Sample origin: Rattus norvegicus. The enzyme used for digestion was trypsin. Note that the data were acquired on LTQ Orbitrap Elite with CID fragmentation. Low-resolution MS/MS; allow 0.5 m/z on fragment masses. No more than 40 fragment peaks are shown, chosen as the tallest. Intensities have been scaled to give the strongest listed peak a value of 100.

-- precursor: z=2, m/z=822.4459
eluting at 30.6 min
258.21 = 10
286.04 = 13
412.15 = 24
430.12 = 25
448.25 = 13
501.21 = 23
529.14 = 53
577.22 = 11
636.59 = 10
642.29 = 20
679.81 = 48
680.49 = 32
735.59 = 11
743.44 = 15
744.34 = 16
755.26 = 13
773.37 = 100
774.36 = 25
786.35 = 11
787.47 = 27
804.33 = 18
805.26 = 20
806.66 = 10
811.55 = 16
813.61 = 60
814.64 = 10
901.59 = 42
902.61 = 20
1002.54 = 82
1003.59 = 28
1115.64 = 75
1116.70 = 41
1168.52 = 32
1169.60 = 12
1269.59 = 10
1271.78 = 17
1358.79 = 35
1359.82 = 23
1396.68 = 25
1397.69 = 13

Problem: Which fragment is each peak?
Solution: a2 (258.21) | b2 (286.04) | b4-H2O (412.15) | b4 (430.12) | y4 (448.25) | a5 (501.21) | b5 (529.14) | y5 (577.22) | y12 2+ (636.59) | b6 (642.29) | y13 2+ (679.81) | y14-H2O 2+ (735.59) | b7 (743.44) | y14 2+ (744.34) | y7 (773.37) | y7 isotope (774.36) | precursor-H2O 2+ (813.61) | y8 (901.59) | y8 isotope (902.61) | y9 (1002.54) | y9 isotope (1003.59) | y10 (1115.64) | y10 isotope (1116.70) | y12 (1271.78) | y13 (1358.79) | y13 isotope (1359.82) | b13 (1396.68) | b13 isotope (1397.69)

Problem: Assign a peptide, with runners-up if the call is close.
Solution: (cam)-VESGVLTKPVEAETK - highly likely, 90%

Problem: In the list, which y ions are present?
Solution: y4, y5, y7, y8, y9, y10, y12, y13 and y14.

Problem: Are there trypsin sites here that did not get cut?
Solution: The peptide contains none.

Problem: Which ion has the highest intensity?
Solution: m/z 773.37 is assigned as y7, that is, the last 7 residues (PVEAETK), charge 1+.